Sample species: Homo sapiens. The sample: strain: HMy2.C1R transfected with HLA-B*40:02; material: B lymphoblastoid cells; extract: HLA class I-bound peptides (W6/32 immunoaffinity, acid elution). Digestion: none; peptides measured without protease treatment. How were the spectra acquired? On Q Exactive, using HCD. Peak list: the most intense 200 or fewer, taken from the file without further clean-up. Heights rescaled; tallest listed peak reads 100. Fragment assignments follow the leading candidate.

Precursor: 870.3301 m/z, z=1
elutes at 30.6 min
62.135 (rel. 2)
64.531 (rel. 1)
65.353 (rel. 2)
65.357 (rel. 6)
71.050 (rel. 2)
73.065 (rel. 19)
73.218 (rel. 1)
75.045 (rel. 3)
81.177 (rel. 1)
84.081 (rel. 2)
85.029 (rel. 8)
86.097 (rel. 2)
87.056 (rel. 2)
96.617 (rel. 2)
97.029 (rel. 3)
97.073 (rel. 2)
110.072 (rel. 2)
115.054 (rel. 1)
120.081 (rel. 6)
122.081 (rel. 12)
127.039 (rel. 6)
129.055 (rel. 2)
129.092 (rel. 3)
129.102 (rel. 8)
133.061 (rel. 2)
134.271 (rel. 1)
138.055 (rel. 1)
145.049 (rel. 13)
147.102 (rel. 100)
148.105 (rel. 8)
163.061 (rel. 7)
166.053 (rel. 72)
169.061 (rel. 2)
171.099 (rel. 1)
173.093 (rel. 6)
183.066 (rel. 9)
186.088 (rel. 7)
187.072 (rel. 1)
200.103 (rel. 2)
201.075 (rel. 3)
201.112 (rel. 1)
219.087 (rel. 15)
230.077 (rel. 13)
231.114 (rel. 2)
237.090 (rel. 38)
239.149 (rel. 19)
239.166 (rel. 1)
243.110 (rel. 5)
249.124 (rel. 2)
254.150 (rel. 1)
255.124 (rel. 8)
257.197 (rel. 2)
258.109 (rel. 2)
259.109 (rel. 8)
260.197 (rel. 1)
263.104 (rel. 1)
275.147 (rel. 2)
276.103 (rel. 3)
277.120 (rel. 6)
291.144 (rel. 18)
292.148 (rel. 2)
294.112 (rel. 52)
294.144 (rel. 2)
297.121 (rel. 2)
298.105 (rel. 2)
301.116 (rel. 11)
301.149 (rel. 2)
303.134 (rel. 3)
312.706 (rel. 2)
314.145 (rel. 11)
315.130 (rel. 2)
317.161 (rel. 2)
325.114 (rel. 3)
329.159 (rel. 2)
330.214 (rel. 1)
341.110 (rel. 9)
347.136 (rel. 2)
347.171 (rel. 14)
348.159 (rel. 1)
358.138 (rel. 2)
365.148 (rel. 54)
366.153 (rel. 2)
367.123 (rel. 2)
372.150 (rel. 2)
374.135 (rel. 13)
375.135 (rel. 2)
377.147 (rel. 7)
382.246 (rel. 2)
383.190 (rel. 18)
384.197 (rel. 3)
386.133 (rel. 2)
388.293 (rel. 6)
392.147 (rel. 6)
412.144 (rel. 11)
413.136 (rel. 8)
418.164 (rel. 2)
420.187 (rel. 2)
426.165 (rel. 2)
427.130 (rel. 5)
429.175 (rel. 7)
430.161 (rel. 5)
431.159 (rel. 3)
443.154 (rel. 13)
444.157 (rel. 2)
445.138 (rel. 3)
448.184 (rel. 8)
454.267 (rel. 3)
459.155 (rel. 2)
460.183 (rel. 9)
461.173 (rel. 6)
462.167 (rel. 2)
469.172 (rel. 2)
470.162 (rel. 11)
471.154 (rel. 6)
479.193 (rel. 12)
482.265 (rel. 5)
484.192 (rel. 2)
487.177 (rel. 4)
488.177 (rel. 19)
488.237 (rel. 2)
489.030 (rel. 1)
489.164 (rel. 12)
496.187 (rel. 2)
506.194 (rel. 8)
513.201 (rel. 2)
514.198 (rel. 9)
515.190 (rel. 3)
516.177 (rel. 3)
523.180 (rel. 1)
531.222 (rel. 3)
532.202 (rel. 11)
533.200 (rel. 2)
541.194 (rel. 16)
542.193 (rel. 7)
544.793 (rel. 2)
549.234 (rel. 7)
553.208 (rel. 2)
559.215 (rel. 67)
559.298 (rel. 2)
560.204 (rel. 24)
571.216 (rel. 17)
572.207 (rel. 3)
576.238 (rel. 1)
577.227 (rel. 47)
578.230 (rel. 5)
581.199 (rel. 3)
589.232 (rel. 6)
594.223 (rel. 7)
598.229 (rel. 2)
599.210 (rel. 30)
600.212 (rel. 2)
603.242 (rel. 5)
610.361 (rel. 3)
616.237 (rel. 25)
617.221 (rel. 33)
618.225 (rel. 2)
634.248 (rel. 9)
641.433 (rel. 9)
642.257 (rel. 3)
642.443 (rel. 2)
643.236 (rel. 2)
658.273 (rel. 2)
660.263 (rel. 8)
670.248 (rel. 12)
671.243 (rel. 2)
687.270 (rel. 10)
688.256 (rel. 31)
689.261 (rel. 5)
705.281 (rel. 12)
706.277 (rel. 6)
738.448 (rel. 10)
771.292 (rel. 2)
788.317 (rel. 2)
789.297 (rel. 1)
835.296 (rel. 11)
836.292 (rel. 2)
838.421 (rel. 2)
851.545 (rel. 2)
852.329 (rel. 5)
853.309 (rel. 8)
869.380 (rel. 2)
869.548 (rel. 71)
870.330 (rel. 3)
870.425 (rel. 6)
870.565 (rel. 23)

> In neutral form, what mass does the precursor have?
Using (m/z − 1.00728) × 1, the mass is 869.323 Da.

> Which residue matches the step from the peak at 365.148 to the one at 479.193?
gap=114.045; residue=asparagine (N); residue mass=114.043

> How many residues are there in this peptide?
8 amino acid residues.

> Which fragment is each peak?
- imm(N), 87.06
- imm(F), 120.08
- y1, 166.05
- y2-CH4SO, 173.09
- NA internal, 186.09
- AGA internal, 200.10
- DN internal, 230.08
- y2, 237.09
- NAG internal, 243.11
- a2, 249.12
- FD internal, 263.10
- y3-H2O, 276.10
- b2, 277.12
- y3, 294.11
- DNA internal, 301.12
- y4-CH4SO, 301.15
- NAGA internal, 314.15
- y4-H2O, 347.14
- DNAG internal, 358.14
- y4, 365.15
- y4 iso1, 366.15
- FDN internal, 377.15
- b3, 392.15
- FDNA internal, 448.18
- y5-NH3, 462.17
- y5, 479.19
- b4-H2O, 488.18
- b4-NH3, 489.16
- b4, 506.19
- a5, 549.23
- b5-H2O, 559.22
- b5-NH3, 560.20
- b5, 577.23
- b5 iso1, 578.23
- y6, 594.22
- b6-H2O, 616.24
- b6-NH3, 617.22
- b6-NH3 iso1, 618.23
- b6, 634.25
- b7-H2O, 687.27
- b7-NH3, 688.26
- b7-NH3 iso1, 689.26
- b7, 705.28
- precursor-H2O, 852.33
- precursor-NH3, 853.31
- precursor, 870.33

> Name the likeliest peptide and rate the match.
{"EFDNAGAM[Oxidation]": "secure"}

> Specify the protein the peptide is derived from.
Serine/threonine-protein phosphatase PP1-alpha catalytic subunit (PPP1CA, P62136), residues 275 to 282; number of other genes with the same peptide: 1.

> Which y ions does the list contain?
y1, y2, y3, y4, y5 and y6.

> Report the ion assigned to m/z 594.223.
Assignment for m/z 594.223: y6, i.e. the last 6 residues (DNAGAM), charge 1+.